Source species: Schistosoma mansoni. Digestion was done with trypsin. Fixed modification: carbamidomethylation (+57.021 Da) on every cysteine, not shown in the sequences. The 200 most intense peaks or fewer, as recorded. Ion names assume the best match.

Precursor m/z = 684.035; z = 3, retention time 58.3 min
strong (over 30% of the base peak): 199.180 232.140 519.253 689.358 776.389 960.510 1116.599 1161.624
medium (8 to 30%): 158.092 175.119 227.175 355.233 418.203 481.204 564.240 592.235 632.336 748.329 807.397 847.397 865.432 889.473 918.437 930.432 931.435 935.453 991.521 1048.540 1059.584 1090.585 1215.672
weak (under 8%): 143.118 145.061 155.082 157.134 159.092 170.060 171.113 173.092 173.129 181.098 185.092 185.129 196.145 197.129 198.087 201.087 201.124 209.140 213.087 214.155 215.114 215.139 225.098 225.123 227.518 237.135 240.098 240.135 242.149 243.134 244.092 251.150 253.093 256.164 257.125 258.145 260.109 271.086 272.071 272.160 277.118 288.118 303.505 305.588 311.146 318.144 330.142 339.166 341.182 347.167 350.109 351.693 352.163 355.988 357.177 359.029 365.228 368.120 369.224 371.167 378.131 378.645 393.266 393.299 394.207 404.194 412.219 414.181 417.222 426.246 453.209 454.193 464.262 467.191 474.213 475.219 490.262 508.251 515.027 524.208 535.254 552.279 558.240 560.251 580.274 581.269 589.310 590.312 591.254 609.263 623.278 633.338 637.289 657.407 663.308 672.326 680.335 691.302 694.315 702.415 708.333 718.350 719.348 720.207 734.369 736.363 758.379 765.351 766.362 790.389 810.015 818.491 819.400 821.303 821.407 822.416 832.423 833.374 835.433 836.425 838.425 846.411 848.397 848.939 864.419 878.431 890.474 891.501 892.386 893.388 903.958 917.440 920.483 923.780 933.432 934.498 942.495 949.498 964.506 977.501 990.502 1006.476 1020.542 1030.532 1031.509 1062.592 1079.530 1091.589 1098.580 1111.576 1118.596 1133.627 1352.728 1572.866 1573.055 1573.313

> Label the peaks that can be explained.
175.119 y1, 232.140 y2, 347.167 y3, 418.203 y4, 519.253 y5, 632.336 y6, 689.358 y7, 776.389 y8, 889.473 y9, 960.510 y10, 1059.584 y11, 1116.599 y12, 1215.672 y13, 1352.728 y14, 227.175 b2, 355.233 b3, 835.433 b7, 934.498 b8, 991.521 b9, 1090.585 b10, 1161.624 b11, 158.092 y1-NH3, 215.114 y2-NH3, 330.142 y3-NH3, 672.326 y7-NH3, 758.379 y8-H2O, 942.495 y10-H2O, 1098.580 y12-H2O, 903.958 y18-NH3^2+, 199.180 a2, 1062.592 a10, 1133.627 a11, 143.118 VA-CO internal, 145.061 SG internal, 155.082 TA-H2O internal, 157.134 AI-CO internal, 171.113 VA internal, 173.092 TA internal, 173.129 IS-CO internal, 185.129 AI internal, 197.129 LT-H2O internal, 201.124 IS internal, 209.140 HV-CO internal, 214.155 IQ-CO internal, 215.139 LT internal, 225.098 DH-CO internal, 237.135 HV internal, 240.135 ISG-H2O internal, 242.149 IQ internal, 244.092 ADG internal, 253.093 DH internal, 256.164 VGV internal, 258.145 ISG internal, 272.160 AIS internal, 288.118 TAD internal, 352.163 DHV internal, 357.177 QID internal, 368.120 DDH internal, 467.191 DDHV internal, 481.204 IDDH internal, 633.338 y6 13C, 890.474 y9 13C, 1091.589 b10 13C

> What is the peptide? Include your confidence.
#1 IIQIDDHVGVAISGLTADGR: 99%
Likely interfering peptide: NAAFVVEFESVR (2+, m/z 684.35): 257.125 b3, 404.194 b4, 490.262 y4, 964.506 y8, 1111.576 y9